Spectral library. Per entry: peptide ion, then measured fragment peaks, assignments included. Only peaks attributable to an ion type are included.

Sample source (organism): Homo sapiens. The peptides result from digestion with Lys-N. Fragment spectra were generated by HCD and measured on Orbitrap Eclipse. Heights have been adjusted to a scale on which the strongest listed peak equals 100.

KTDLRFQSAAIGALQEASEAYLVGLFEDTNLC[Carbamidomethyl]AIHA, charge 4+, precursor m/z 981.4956
120.081 84 Imm-F
136.075 100 Imm-Y
199.071 9 TD-H2O internal
217.081 10 TD internal
227.114 80 y2
242.150 11 LQ internal
258.108 10 QE internal
270.181 10 LVG internal
277.118 18 FE internal
288.119 12 EAS internal
340.198 16 y3
392.144 9 FED internal
411.234 29 y4
559.800 17 b10++
571.265 59 y5
577.312 26 b16+++
600.991 21 b17+++
616.349 18 b11++
629.999 11 b18+++
644.853 12 b12++
680.372 46 b13++
684.349 28 y6
696.697 16 b20+++
736.913 39 b14++
798.392 28 y7
800.943 40 b15++
865.465 33 b16++
899.438 34 y8
900.983 38 b17++
935.495 16 b18-H2O++
944.498 15 b18++
1000.013 11 b19-H2O++
1009.024 31 b19++
1014.466 61 y9
1035.540 10 b20-H2O++
1044.544 94 b20++
1126.075 91 b21++
1143.509 71 y10
1182.616 57 b22++
1231.682 19 b11
1232.143 19 b23++
1260.664 41 b24++
1261.163 70 b24++ isotope
1290.576 83 y11
1317.207 18 b25++
1359.738 10 b13
1403.664 18 y12
1443.664 13 y13-NH3
1460.683 75 y13
1472.809 10 b14
1559.757 22 y14
Assignment confidence: 99%

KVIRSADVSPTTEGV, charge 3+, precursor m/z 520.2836
171.112 11 PT-CO internal
175.106 45 y2
181.096 14 PT-H2O internal
199.108 14 PT internal
286.139 13 y3-H2O
478.779 31 b9++
514.613 20 parent-NH3+++
527.303 12 b10++
568.822 20 b11-H2O++
577.823 11 b11++
619.351 25 b12-H2O++
715.881 100 y14++
770.451 25 b7
869.520 21 b8
938.540 35 b9-H2O
939.527 11 b9-NH3
956.545 60 b9
Assignment confidence: 99%